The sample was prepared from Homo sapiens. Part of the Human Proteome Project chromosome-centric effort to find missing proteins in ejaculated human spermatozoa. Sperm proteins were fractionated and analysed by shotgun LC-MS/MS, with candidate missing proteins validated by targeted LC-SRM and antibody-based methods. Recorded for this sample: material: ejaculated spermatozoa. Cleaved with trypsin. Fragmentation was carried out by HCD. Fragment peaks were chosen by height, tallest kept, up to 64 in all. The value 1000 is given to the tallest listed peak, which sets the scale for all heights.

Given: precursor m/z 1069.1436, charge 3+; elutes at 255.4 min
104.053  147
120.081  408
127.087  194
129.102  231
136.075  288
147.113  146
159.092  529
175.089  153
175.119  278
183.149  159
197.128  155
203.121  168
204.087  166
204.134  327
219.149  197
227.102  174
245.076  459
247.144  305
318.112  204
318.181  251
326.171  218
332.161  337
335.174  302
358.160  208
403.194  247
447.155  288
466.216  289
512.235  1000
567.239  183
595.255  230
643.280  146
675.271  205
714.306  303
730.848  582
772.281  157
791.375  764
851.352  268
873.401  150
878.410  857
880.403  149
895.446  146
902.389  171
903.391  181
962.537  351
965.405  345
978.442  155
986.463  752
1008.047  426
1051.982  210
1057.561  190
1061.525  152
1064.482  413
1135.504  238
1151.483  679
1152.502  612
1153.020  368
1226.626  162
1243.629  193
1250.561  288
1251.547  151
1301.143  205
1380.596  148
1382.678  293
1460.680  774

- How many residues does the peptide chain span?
  The peptide has 27 residues.

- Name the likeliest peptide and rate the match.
  AMDELDNISNMPEGLDPLVWNHFC[Carbamidomethyl]MTR, 99%

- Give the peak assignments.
  175.119 y1 +R; 567.239 y4 +C[Carbamidomethyl]MT; 714.306 y5 +F; 851.352 y6 +H; 965.405 y7 +N; 1151.483 y8 +W; 1250.561 y9 +V; 1460.680 y11 +PL; 730.848 y11^2; 873.401 y14^2 +GLD; 986.463 y16^2 +PE; 1051.982 y17^2 +M; 1152.502 y19^2 +SN; 318.112 b3 +AMD; 447.155 b4 +E; 675.271 b6 +LD; 902.389 b8 +NI; 772.281 b7-NH3; 175.089 a2; 326.171 int LDP; 358.160 int DEL; 512.235 int PEGLD; 104.053 M immonium; 120.081 F immonium; 159.092 W immonium; 903.391 b8 13C

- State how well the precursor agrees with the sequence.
  Theory gives m/z 1069.1452; the error is then -1.5 ppm.